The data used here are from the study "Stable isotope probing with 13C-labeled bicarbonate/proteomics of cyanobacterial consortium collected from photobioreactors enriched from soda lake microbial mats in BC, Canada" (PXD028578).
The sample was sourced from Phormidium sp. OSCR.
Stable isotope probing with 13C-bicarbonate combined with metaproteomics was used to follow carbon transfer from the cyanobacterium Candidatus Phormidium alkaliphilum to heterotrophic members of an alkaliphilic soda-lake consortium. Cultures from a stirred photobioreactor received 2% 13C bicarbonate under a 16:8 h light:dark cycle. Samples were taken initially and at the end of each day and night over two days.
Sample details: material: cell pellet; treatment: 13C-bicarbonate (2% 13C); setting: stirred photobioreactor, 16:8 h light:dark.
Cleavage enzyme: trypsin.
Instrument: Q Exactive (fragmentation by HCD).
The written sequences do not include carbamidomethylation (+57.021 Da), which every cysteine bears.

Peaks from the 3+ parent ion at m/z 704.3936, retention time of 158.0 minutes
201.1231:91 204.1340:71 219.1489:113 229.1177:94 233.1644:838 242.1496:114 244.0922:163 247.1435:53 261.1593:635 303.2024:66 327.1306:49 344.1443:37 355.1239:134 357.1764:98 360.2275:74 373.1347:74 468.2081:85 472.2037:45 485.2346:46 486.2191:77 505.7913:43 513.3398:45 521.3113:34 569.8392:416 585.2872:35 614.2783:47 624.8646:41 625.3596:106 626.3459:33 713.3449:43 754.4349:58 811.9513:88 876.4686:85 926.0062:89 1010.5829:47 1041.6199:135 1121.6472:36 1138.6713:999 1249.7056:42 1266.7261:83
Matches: {"LFVEDGALQPPFQRPIVGK": "99%"}
Modified residues: none
Theoretical neutral mass: 2110.1575 Da
Intensity explained: 87%
Backbone bonds with an ion: 10 of 18
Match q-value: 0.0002
Precursor neutral mass: 2110.159 Da
Labelled peaks: 204.13 -> y2 | 303.20 -> y3 | 513.34 -> y5 | 1041.62 -> y9 | 521.31 -> y9 2+ | 1138.67 -> y10 | 569.84 -> y10 2+ | 1266.73 -> y11 | 754.43 -> y14 2+ | 811.95 -> y15 2+ | 876.47 -> y16 2+ | 926.01 -> y17 2+ | 261.16 -> b2 | 360.23 -> b3 | 1121.65 -> y10-NH3 | 1249.71 -> y11-NH3 | 625.36 -> y11-NH3 2+ | 233.16 -> a2 | 201.12 -> int. VE-CO | 219.15 -> int. FV-CO | 229.12 -> int. VE | 242.15 -> int. LQ | 244.09 -> int. DGA | 247.14 -> int. FV | 344.14 -> int. VED | 357.18 -> int. DGAL | 373.13 -> int. EDGA